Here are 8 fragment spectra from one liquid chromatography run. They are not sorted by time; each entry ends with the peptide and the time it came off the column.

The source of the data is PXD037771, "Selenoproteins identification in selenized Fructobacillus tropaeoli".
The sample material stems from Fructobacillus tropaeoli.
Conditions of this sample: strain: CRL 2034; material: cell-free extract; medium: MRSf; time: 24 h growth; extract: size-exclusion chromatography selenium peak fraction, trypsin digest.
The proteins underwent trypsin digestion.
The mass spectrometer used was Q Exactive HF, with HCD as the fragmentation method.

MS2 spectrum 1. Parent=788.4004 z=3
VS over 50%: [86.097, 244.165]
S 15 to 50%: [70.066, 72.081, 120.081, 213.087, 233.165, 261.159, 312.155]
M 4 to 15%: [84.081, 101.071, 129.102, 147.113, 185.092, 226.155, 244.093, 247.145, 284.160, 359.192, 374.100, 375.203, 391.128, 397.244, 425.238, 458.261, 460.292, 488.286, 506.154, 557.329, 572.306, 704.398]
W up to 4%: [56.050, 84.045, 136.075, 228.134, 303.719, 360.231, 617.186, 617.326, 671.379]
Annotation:
- 70.07: immonium P
- 72.08: immonium V
- 84.05: immonium E-H2O
- 84.08: immonium K-NH3
- 86.10: immonium L/I
- 101.07: immonium Q
- 120.08: immonium F
- 129.10: y1-H2O
- 147.11: y1
- 185.09: internal PD-CO
- 213.09: internal PD
- 226.16: y2-H2O
- 228.13: internal LGG
- 233.17: a2
- 244.09: internal QD
- 244.17: y2
- 247.15: internal FV
- 261.16: b2
- 312.16: internal PDV
- 359.19: y3
- 360.23: internal VLF
- 375.20: b4
- 391.13: internal DM[Oxidation]Q
- 425.24: internal LPDV
- 458.26: y4
- 460.29: a5
- 488.29: b5
- 506.15: internal DM[Oxidation]QD
- 557.33: y5
- 572.31: internal PDVLF
- 617.33: b6
- 671.38: internal PDVLFV
- 704.40: y6
Call: FLGGIEDM[Oxidation]QDLPDVLFVVDPK [99%]
RT: 74.4 min

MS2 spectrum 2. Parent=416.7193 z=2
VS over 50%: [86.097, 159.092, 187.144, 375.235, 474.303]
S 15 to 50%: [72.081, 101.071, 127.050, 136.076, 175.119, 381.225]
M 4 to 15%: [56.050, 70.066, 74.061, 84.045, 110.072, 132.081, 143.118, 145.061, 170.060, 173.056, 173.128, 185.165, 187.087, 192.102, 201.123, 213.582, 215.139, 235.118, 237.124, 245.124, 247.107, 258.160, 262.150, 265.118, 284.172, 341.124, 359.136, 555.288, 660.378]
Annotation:
- 72.08: immonium V
- 86.10: immonium L/I
- 145.06: a2
- 159.09: immonium W
- 173.06: b2
- 173.13: internal IS-CO
- 175.12: y1
- 201.12: internal IS
- 245.12: y2-NH3
- 262.15: y2
- 341.12: b3-H2O
- 359.14: b3
- 375.24: y3
- 474.30: y4
- 660.38: y5
Call: GDWVISR [99%]
RT: 39.8 min

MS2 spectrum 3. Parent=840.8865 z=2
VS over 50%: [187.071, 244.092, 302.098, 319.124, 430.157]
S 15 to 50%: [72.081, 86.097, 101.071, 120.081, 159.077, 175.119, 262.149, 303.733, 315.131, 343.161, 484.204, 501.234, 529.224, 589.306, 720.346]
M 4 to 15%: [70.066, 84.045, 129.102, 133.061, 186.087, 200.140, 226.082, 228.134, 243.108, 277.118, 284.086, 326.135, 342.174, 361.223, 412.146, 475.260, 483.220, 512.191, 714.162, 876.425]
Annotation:
- 72.08: immonium V
- 84.05: immonium E-H2O
- 101.07: immonium Q
- 120.08: immonium F
- 159.08: a2
- 175.12: y1
- 187.07: b2
- 200.14: internal QV-CO
- 228.13: internal QV
- 244.09: internal DQ
- 262.15: y2
- 277.12: internal FE
- 284.09: b3-H2O
- 302.10: b3
- 315.13: internal ADQ
- 343.16: internal DQV
- 361.22: y3
- 412.15: b4-H2O
- 430.16: b4
- 475.26: y4
- 529.22: b5
- 589.31: y5
- 720.35: y6
- 876.43: y8
Call: DADQVFEGVMNNVSR [99%]
RT: 58.2 min

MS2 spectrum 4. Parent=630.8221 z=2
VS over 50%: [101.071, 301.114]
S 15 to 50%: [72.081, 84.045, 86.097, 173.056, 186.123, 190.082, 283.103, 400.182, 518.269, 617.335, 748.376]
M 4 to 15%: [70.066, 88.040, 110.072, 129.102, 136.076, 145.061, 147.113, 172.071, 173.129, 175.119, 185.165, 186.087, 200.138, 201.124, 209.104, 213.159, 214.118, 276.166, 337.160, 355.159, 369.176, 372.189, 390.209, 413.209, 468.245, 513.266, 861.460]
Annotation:
- 72.08: immonium V
- 84.05: immonium Q-NH3
- 86.10: immonium L/I
- 88.04: a1
- 101.07: immonium Q
- 145.06: a2
- 173.06: b2
- 175.12: y1
- 185.17: internal VL-CO
- 186.09: internal GQ
- 213.16: internal VL
- 276.17: y2
- 283.10: b3-H2O
- 301.11: b3
- 372.19: a4
- 390.21: y3
- 400.18: b4
- 513.27: b5
- 518.27: y4
- 617.34: y5
- 748.38: y6
- 861.46: y7
Call: DGQVLMVQNTR [99%]
RT: 37.5 min

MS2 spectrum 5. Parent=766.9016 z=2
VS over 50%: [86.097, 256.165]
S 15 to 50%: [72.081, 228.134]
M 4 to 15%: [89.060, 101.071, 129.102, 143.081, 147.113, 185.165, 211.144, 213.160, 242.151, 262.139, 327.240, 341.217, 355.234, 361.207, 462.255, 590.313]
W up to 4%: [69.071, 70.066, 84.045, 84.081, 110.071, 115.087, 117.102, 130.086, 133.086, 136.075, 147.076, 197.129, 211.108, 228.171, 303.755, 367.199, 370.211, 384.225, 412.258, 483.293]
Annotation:
- 72.08: immonium V
- 84.05: immonium E-H2O
- 84.08: immonium K-NH3
- 86.10: immonium L/I
- 101.07: immonium Q
- 115.09: a2
- 129.10: y1-H2O
- 130.09: y1-NH3
- 143.08: b2
- 147.11: y1
- 185.17: internal IV-CO
- 213.16: internal IV
- 228.13: internal VQ
- 228.17: a3
- 242.15: internal QL
- 256.17: b3
- 262.14: y2
- 327.24: a4
- 341.22: internal IVQ
- 355.23: b4
- 361.21: y3
- 412.26: internal AIVQ
- 462.26: y4
- 483.29: b5
- 590.31: y6
Call: AAIVQLEAM[Oxidation]GATVDK [99%]
RT: 43.4 min

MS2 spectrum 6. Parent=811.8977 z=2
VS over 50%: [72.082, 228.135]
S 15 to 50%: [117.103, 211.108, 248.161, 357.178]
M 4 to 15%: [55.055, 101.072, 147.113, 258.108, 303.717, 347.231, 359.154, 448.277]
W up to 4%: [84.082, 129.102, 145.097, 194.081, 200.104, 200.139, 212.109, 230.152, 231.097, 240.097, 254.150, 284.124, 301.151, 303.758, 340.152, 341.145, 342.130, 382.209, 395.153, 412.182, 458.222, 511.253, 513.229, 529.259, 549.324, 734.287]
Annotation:
- 72.08: immonium V
- 84.08: immonium K-NH3
- 101.07: immonium Q
- 129.10: y1-H2O
- 147.11: y1
- 200.10: internal AQ
- 200.14: a2
- 211.11: b2-NH3
- 212.11: b2-NH3 13C
- 228.14: b2
- 230.15: y2-H2O
- 231.10: internal ET
- 240.10: internal QE-H2O
- 248.16: y2
- 258.11: internal QE
- 301.15: internal TAQ
- 340.15: b3-NH3
- 341.15: internal QET-H2O
- 347.23: y3
- 357.18: b3
- 359.15: internal QET
- 448.28: y4
- 458.22: b4
- 511.25: b5-H2O
- 529.26: b5
- 549.32: y5
Call: VQETAQTNSDTTVTK [99%]
RT: 22.9 min

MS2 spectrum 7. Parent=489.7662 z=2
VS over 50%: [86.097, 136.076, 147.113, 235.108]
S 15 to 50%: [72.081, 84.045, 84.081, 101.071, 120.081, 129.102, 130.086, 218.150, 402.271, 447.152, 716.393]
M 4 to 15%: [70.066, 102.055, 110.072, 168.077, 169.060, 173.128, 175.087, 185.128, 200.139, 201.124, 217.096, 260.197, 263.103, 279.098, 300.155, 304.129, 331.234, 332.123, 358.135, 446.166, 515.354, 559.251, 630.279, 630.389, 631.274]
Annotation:
- 84.05: immonium Q-NH3
- 84.08: immonium K-NH3
- 86.10: immonium L/I
- 101.07: a1
- 129.10: y1-H2O
- 130.09: y1-NH3
- 136.08: immonium Y
- 147.11: y1
- 168.08: b2-H2O
- 169.06: b2-NH3
- 185.13: internal IA
- 200.14: y2-H2O
- 201.12: y2-NH3
- 218.15: y2
- 279.10: internal YD
- 300.16: internal DIA
- 331.23: y3
- 332.12: b3-NH3
- 402.27: y4
- 446.17: b4-H2O
- 447.15: b4-NH3
- 515.35: y5
- 559.25: b5-H2O
- 631.27: b6-NH3
Call: QGYDIALAK [99%]
RT: 39.4 min

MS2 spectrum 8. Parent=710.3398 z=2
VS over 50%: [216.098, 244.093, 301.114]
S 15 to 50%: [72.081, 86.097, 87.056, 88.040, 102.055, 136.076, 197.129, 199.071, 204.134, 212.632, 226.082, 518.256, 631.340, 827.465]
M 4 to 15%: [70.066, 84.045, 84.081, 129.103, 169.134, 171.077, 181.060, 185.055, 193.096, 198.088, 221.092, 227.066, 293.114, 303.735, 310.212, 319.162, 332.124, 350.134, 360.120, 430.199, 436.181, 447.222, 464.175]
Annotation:
- 70.07: immonium P
- 72.08: immonium V
- 84.05: immonium E-H2O
- 84.08: immonium K-NH3
- 86.10: immonium L/I
- 87.06: a1
- 88.04: immonium D
- 102.06: immonium E
- 129.10: y1-H2O
- 136.08: immonium Y
- 169.13: internal PV-CO
- 193.10: internal GY-CO
- 197.13: internal PV
- 204.13: y2
- 216.10: a2
- 221.09: internal GY
- 226.08: b2-H2O
- 227.07: b2-NH3
- 244.09: b2
- 293.11: internal YE
- 301.11: b3
- 310.21: internal PVI
- 319.16: y3
- 332.12: internal EGY-H2O
- 350.13: internal EGY
- 436.18: a4
- 447.22: y4
- 464.18: b4
- 518.26: y5
- 631.34: y6
- 827.47: y8
Call: NEGYEPVIAQDGK [99%]
RT: 35.9 min